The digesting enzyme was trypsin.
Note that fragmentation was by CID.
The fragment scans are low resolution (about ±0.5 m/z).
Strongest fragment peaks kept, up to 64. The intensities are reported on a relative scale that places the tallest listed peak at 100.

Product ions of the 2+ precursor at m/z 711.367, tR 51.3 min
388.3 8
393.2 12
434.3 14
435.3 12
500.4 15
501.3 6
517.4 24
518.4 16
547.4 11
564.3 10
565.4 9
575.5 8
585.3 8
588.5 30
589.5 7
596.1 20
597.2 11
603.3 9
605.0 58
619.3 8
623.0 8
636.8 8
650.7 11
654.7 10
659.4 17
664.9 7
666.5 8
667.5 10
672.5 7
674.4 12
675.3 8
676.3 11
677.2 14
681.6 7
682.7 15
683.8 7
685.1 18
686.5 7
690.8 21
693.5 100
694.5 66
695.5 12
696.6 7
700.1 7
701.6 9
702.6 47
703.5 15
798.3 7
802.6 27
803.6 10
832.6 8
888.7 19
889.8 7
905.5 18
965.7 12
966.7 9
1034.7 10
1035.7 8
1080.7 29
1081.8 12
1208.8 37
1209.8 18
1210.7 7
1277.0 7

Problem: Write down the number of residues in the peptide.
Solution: Residues: 12.

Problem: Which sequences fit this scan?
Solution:
1. NVQDYTLAELQK [firm]

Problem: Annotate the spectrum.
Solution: 388.3 y(3) +LQK | 517.4 y(4) +E | 588.5 y(5) +A | 701.6 y(6) +L | 802.6 y(7) +T | 965.7 y(8) +Y | 1080.7 y(9) +D | 1208.8 y(10) +Q | 605.0 y(10)^2 | 654.7 y(11)^2 +V | 905.5 b(8) | 1034.7 b(9) +E | 500.4 y(4)-NH3 | 603.3 b(5)-NH3 | 702.6 prec-H2O^2 | 501.3 y(4)-NH3 iso1 | 589.5 y(5) iso1 | 803.6 y(7) iso1 | 966.7 y(8) iso1 | 1035.7 b(9) iso1 | 1081.8 y(9) iso1 | 1209.8 y(10) iso1